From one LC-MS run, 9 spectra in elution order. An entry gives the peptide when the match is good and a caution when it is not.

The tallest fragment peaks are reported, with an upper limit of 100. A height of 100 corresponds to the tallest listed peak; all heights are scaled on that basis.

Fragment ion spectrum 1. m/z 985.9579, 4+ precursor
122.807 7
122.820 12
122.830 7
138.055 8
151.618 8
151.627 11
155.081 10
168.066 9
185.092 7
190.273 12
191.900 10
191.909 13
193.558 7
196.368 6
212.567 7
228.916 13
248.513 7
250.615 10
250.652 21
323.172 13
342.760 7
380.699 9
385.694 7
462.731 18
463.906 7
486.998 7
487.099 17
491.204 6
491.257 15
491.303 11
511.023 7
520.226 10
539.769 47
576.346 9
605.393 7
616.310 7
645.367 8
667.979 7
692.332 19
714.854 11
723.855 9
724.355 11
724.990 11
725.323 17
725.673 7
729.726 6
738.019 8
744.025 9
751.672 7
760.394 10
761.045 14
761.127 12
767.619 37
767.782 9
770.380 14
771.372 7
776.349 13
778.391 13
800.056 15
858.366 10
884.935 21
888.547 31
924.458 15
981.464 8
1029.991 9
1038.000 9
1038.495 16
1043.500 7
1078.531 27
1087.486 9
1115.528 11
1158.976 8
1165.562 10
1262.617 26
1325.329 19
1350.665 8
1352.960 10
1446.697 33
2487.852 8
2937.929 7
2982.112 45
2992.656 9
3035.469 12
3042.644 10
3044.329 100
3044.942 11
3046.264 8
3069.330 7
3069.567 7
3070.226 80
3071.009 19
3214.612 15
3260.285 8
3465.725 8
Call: [TMTpro]-RDS[Phospho]DMASHIQQPGGHGNPGPAPSPSPGPGPGPGASER
ID confidence: high
Other possibilities: none
Fragment assignments: internal-PGPA (323.172), b4-H3PO4²⁺ (380.699), y8²⁺ (385.694), y10²⁺ (462.731), internal-PGGHGN (520.226), y12²⁺ (539.769), b2 (576.346), y6 (616.310), b3-H3PO4 (645.367), b15³⁺ (667.979), y16-H2O²⁺ (714.854), y16²⁺ (723.855), y16²⁺ M+1 (724.355), b17³⁺ (724.990), b3-H2O (725.323), b4-H3PO4 (760.394), y8 (770.380), b19³⁺ (776.349), b11-H3PO4²⁺ (778.391), b4 (858.366), y20²⁺ (884.935), y10 (924.458), y11 (981.464), y23-H2O²⁺ (1029.991), b17-H3PO4²⁺ (1038.000), b17-H3PO4²⁺ M+1 (1038.495), y12 (1078.531), y13 (1165.562), y14 (1262.617), y16 (1446.697)

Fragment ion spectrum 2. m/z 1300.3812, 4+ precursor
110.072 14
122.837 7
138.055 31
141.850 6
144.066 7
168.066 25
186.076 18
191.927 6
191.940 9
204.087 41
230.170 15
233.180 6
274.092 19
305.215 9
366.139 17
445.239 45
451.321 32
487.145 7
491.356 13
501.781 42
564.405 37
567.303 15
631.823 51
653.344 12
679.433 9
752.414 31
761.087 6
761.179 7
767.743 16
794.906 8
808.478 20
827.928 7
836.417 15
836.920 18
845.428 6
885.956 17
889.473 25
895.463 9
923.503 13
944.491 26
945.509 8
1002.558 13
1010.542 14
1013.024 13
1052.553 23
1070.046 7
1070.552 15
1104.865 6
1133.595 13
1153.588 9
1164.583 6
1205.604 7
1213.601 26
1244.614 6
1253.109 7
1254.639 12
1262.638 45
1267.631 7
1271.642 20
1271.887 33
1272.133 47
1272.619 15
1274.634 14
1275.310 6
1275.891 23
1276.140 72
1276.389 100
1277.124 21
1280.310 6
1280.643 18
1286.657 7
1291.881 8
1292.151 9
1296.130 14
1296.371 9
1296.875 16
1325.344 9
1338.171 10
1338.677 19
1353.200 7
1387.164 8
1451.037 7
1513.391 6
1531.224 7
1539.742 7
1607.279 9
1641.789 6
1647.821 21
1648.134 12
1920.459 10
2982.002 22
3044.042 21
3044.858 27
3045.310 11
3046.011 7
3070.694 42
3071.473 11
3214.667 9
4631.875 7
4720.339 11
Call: [TMTpro]-SSSSVHLMEPQTTVVHNATDGIK[TMTpro]GS[Phospho]TESC[Carbamidomethyl]NTTTEDEDLK[TMTpro]
ID confidence: very low
Other possibilities: [TMTpro]-SSSSVHLMEPQTTVVHNATDGIK[TMTpro]GSTES[Phospho]C[Carbamidomethyl]NTTTEDEDLK[TMTpro] (very low); [TMTpro]-SSSSVHLMEPQTTVVHNATDGIK[TMTpro]GST[Phospho]ESC[Carbamidomethyl]NTTTEDEDLK[TMTpro] (very low); [TMTpro]-SSSSVHLMEPQTTVVHNATDGIK[TMTpro]GSTESC[Carbamidomethyl]NT[Phospho]TTEDEDLK[TMTpro] (very low)
The fragments leave the site open.
Fragment assignments (best match): immonium H (110.072), cleaved tag (305.215), b6²⁺ (445.239), y1 (451.321), b7²⁺ (501.781), y2 (564.405), b8²⁺ (567.303), b9²⁺ (631.823), b4 (653.344), y3 (679.433), b5 (752.414), b12²⁺ (794.906), y4 (808.478), b13-H2O²⁺ (836.417), b13-NH3²⁺ (836.920), b13²⁺ (845.428), b14-H2O²⁺ (885.956), b6 (889.473), y5 (923.503), b15²⁺ (944.491), b7 (1002.558), b16²⁺ (1013.024), y6 (1052.553), b17²⁺ (1070.046), b17²⁺ M+1 (1070.552), b8 (1133.595), y7 (1153.588), b20²⁺ (1213.601), y17-H3PO4²⁺ (1253.109), y8 (1254.639), b9 (1262.638), precursor-H3PO4⁴⁺ (1275.891), precursor-H3PO4⁴⁺ M+1 (1276.140), precursor-H3PO4⁴⁺ M+2 (1276.389), precursor-NH3⁴⁺ (1296.130), precursor-NH3⁴⁺ M+1 (1296.371), y19-H3PO4²⁺ (1338.171), y19-H3PO4²⁺ M+1 (1338.677), y19²⁺ (1387.164), y24-H3PO4²⁺ (1607.279)

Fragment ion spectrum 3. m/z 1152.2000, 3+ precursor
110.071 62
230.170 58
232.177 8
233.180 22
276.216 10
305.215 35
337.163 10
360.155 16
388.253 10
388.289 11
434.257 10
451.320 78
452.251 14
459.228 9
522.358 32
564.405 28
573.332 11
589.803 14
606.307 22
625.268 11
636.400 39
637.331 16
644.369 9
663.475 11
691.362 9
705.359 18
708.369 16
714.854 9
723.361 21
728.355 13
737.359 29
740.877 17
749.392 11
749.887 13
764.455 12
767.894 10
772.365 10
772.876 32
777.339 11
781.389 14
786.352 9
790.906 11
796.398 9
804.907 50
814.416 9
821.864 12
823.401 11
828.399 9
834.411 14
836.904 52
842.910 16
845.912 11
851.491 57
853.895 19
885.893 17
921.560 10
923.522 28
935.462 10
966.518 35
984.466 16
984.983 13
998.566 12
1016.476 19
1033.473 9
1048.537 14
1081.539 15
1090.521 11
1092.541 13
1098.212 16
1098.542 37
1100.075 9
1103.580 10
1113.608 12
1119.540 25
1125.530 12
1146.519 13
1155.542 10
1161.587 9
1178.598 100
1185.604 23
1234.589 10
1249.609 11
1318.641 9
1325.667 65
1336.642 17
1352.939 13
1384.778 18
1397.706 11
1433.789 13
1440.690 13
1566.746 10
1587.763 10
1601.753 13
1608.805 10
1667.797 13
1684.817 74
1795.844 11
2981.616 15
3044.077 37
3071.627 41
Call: [TMTpro]-M[Oxidation]GQAGS[Phospho]TISNSHAQPFDFPDDSQNAK[TMTpro]
ID confidence: moderate
Other possibilities: [TMTpro]-M[Oxidation]GQAGST[Phospho]ISNSHAQPFDFPDDSQNAK[TMTpro] (very low)
The fragments leave the site open.
Fragment assignments (best match): immonium H (110.071), cleaved tag (305.215), internal-HAQ (337.163), internal-PFD (360.155), y1 (451.320), b1 (452.251), y2 (522.358), b3-CH4SO (573.332), y8²⁺ (589.803), y3 (636.400), b3 (637.331), b4-CH4SO (644.369), b4 (708.369), b12-H3PO4²⁺ (737.359), y4 (764.455), b13-H3PO4²⁺ (772.876), b12-H2O²⁺ (777.339), b12²⁺ (786.352), b13²⁺ (821.864), b6-H3PO4 (834.411), b14-H3PO4²⁺ (836.904), y12²⁺ (842.910), y5 (851.491), b14²⁺ (885.893), b7-H3PO4 (935.462), y6 (966.518), b17-H3PO4²⁺ (1016.476), b8-H3PO4 (1048.537), y7 (1081.539), precursor-H3PO4³⁺ (1119.540), b8 (1146.519), y8 (1178.598), b10-H3PO4 (1249.609), y9 (1325.667), b11-H3PO4 (1336.642), y10 (1440.690), y11 (1587.763), y12-NH3 (1667.797), y12 (1684.817), y13-NH3 (1795.844)

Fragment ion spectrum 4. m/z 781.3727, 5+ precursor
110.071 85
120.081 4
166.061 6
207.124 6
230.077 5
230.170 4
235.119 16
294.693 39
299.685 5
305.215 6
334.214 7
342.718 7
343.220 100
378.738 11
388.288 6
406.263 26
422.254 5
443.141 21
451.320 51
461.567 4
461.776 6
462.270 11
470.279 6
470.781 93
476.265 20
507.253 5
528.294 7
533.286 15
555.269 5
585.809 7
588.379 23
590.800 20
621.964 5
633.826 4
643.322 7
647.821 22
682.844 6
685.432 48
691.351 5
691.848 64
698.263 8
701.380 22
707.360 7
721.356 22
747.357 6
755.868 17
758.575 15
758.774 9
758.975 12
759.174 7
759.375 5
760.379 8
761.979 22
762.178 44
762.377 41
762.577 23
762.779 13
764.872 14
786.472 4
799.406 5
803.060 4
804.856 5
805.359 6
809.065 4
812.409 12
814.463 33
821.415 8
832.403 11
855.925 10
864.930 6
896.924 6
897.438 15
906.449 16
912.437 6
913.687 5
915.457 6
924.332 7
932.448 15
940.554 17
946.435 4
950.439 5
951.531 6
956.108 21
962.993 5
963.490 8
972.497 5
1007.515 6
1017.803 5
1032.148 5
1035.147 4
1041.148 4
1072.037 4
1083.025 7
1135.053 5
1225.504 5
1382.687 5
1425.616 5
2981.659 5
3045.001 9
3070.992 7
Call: [TMTpro]-TPS[Phospho]ELHNDNFSLSTIAEGSHPNDDPSAPHK[TMTpro]
ID confidence: high
Other possibilities: none
Fragment assignments: immonium H (110.071), immonium F (120.081), internal-HP-CO (207.124), internal-ND (230.077), internal-HP (235.119), y2²⁺ (294.693), cleaved tag (305.215), y3²⁺ (343.220), y4²⁺ (378.738), b1 (406.263), y5²⁺ (422.254), y1 (451.320), y6-H2O²⁺ (461.776), y6-NH3²⁺ (462.270), y6²⁺ (470.781), b6-H3PO4²⁺ (476.265), y7²⁺ (528.294), b7-H3PO4²⁺ (533.286), y8²⁺ (585.809), y2 (588.379), b8-H3PO4²⁺ (590.800), y9-H2O²⁺ (633.826), b9-H3PO4²⁺ (647.821), y10-NH3²⁺ (682.844), y3 (685.432), y10²⁺ (691.351), b4-H3PO4 (701.380), b10-H3PO4²⁺ (721.356), b11-H3PO4²⁺ (764.872), b11-H2O²⁺ (804.856), b11-H2O²⁺ M+1 (805.359), b5-H3PO4 (814.463), b12-H3PO4²⁺ (821.415), b13-H3PO4²⁺ (864.930), b5 (912.437), b14-H3PO4²⁺ (915.457), y6 (940.554), b6-H3PO4 (951.531), b16-H3PO4²⁺ (1007.515), b17-H3PO4²⁺ (1072.037)

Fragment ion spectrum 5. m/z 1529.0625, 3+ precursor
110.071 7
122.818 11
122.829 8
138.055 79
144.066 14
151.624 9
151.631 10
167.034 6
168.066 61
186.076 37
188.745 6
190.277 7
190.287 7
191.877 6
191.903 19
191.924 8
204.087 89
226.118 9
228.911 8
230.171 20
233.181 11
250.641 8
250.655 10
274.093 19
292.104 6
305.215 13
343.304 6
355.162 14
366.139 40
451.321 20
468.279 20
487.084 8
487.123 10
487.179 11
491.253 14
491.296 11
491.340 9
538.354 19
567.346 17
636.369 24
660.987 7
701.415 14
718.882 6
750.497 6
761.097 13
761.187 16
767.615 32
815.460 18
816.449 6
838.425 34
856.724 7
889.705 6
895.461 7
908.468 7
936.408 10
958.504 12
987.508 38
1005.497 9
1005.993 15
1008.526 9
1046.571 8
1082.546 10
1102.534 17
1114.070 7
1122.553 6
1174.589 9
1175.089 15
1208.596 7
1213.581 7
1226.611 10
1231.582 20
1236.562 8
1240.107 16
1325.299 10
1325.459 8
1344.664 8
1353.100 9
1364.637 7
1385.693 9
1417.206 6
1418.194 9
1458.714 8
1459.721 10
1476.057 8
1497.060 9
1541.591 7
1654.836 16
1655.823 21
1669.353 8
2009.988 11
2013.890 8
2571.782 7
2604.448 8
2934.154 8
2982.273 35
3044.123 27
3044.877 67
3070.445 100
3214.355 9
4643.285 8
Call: [TMTpro]-YVS[Phospho]SDGTEK[TMTpro]EEVTM[Oxidation]QGMPQEPVNIEDGDNYSK[TMTpro]
ID confidence: moderate
Other possibilities: [TMTpro]-YVSS[Phospho]DGTEK[TMTpro]EEVTM[Oxidation]QGMPQEPVNIEDGDNYSK[TMTpro] (very low); [TMTpro]-YVS[Phospho]SDGTEK[TMTpro]EEVTMQGM[Oxidation]PQEPVNIEDGDNYSK[TMTpro] (very low)
The fragments leave the site open.
Fragment assignments (best match): cleaved tag (305.215), internal-PQE (355.162), y1 (451.321), b1 (468.279), y2 (538.354), b2 (567.346), b3-H3PO4 (636.369), y3 (701.415), y4 (815.460), b5-H3PO4 (838.425), b6-H3PO4 (895.461), b11-H3PO4²⁺ (908.468), b5 (936.408), y6 (987.508), b13-H3PO4²⁺ (1008.526), y7 (1102.534), b16-H3PO4²⁺ (1174.589), b16-H3PO4²⁺ M+1 (1175.089), y8-H2O (1213.581), y8 (1231.582), y19²⁺ (1236.562), b17-H3PO4²⁺ (1240.107), y9 (1344.664), y10 (1458.714), y10 M+1 (1459.721), y12 (1654.836), b9 (1655.823)

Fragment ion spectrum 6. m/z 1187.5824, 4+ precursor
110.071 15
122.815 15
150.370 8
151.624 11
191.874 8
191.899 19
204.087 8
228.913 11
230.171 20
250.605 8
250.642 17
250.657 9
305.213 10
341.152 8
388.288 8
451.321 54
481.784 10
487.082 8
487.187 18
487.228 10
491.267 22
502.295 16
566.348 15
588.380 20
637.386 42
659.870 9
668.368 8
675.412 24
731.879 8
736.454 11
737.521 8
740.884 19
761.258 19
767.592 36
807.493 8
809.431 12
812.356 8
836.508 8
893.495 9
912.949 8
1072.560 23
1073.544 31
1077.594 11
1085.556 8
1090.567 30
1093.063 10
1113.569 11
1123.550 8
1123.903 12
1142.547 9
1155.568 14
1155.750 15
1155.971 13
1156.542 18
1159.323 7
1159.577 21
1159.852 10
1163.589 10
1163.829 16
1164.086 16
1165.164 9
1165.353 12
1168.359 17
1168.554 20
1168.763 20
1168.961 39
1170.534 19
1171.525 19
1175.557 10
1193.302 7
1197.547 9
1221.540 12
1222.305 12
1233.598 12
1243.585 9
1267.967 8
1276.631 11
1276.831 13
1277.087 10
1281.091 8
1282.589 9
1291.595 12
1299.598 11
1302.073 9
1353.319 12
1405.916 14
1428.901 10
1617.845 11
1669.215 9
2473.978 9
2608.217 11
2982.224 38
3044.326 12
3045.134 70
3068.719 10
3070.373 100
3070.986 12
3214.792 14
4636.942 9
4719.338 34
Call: [TMTpro]-QS[Phospho]PDHPTLGASVLHITENGPTEVDYSPSDIQDSSLSHK[TMTpro]
ID confidence: high
Other possibilities: none
Fragment assignments: immonium H (110.071), cleaved tag (305.213), y1 (451.321), y6²⁺ (481.784), b2-H3PO4 (502.295), y2 (588.380), y9²⁺ (659.870), y3 (675.412), y12²⁺ (809.431), b4 (812.356), b14²⁺ (912.949), y7 (1077.594), y18²⁺ (1156.542), y20²⁺ (1233.598), b8-NH3 (1243.585), b33³⁺ (1291.595), b9-H2O (1299.598), y12 (1617.845)

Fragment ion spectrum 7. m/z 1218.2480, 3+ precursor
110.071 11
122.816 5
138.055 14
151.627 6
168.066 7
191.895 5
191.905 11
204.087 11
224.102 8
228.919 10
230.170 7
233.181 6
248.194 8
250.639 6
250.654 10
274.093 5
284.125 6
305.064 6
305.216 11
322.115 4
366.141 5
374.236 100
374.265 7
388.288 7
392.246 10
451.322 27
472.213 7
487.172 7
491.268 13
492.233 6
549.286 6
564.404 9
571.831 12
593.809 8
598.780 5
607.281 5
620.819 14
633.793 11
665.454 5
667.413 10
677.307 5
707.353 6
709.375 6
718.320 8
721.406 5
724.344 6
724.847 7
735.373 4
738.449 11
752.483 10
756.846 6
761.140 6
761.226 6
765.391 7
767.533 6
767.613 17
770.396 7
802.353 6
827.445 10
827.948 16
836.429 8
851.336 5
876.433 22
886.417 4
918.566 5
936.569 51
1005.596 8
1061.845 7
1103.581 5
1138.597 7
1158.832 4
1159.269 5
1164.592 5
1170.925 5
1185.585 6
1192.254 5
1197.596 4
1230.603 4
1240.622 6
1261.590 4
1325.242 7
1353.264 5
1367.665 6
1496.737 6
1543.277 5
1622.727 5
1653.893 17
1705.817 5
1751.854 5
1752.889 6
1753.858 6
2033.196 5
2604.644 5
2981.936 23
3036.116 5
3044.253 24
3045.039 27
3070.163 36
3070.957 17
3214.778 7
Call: [TMTpro]-S[Phospho]PPVAM[Oxidation]ETASTGMAAVPDALDHS[Phospho]PSSTLK[TMTpro]
ID confidence: high
Other possibilities: none
Fragment assignments: immonium H (110.071), internal-PDA (284.125), cleaved tag (305.216), y1 (451.322), b1 (472.213), y2 (564.404), y8-H3PO4²⁺ (571.831), y8²⁺ (620.819), y3 (665.454), b4-H3PO4 (667.413), y11-H3PO4²⁺ (721.406), b5-H3PO4 (738.449), y4 (752.483), b4 (765.391), y11²⁺ (770.396), y13-H3PO4²⁺ (827.445), y13-H3PO4²⁺ M+1 (827.948), b5 (836.429), y13²⁺ (876.433), y6-H2O (918.566), y6 (936.569), y7-H3PO4 (1005.596), y7 (1103.581), precursor-H3PO4³⁺ (1185.585), y8 (1240.622), y13-H3PO4 (1653.893), y13 (1751.854)

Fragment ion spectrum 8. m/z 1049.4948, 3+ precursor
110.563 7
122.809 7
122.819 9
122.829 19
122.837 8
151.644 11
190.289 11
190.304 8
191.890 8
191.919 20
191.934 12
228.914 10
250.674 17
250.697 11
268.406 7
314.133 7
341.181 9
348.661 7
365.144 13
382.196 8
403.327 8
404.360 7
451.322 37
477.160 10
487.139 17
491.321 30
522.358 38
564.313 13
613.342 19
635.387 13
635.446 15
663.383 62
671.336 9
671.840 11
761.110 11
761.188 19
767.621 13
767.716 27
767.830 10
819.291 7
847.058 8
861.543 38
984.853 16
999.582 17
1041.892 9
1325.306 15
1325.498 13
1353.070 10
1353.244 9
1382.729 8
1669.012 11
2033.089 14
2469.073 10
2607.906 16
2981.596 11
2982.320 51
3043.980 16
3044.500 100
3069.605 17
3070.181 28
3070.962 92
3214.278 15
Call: [TMTpro]-MQVPT[Phospho]AEEM[Oxidation]SSLTPESS[Phospho]PELAK[TMTpro]
ID confidence: very low
Other possibilities: [TMTpro]-MQVPTAEEM[Oxidation]SSLT[Phospho]PESS[Phospho]PELAK[TMTpro] (very low); [TMTpro]-MQVPTAEEM[Oxidation]S[Phospho]SLTPESS[Phospho]PELAK[TMTpro] (very low); [TMTpro]-MQVPTAEEM[Oxidation]SS[Phospho]LTPESS[Phospho]PELAK[TMTpro] (very low)
The fragments leave the site open.
Fragment assignments (best match): internal-PES (314.133), y1 (451.322), y2 (522.358), b2 (564.313), a3 (635.387), y3 (635.446), b3 (663.383), y9²⁺ (671.336), y9²⁺ M+1 (671.840), y5 (861.543)

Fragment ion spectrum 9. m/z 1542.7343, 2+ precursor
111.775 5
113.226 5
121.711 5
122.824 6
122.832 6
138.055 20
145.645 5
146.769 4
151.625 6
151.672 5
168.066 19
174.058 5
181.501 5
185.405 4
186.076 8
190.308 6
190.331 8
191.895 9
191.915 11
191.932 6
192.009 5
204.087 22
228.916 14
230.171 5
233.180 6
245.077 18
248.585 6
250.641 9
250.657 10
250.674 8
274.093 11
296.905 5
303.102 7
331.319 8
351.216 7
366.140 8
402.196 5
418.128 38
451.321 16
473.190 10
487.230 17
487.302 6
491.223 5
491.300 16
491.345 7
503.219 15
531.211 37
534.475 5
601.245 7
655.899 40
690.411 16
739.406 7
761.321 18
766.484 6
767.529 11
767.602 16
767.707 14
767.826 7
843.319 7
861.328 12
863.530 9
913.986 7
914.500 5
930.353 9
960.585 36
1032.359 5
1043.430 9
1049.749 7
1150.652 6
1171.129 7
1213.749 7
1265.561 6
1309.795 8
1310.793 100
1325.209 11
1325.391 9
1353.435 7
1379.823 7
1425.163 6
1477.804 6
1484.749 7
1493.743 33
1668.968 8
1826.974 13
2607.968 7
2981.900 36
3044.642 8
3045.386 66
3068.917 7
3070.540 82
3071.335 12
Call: [Acetyl]-MEDIDQSSLVSSSADS[Phospho]PPRPPPAFK[TMTpro]
ID confidence: very high
Other possibilities: none
Fragment assignments: b1 (174.058), b2 (303.102), internal-PPR (351.216), b3 (418.128), y1 (451.321), internal-EDID (473.190), a4 (503.219), b4 (531.211), y4 (766.484), b7-H2O (843.319), b7 (861.328), y5 (863.530), y15-H3PO4²⁺ (913.986), b8-H2O (930.353), y6 (960.585), b9-H2O (1043.430), y20-H3PO4²⁺ (1171.129), y8 (1213.749), y9 (1310.793), y10-H3PO4 (1379.823), y10 (1477.804), precursor-H3PO4²⁺ (1493.743), y15-H3PO4 (1826.974)

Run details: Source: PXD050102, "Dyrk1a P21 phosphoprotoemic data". Sample origin: Mus musculus. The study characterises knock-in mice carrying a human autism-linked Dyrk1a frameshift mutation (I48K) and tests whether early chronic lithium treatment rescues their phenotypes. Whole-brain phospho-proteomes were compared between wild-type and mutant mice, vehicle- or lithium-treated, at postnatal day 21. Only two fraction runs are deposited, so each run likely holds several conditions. Sample details: material: whole brain; time: postnatal day 21; extract: phosphopeptide immunoaffinity enrichment. Cleavage enzyme: trypsin. These are HCD spectra acquired on Orbitrap Fusion.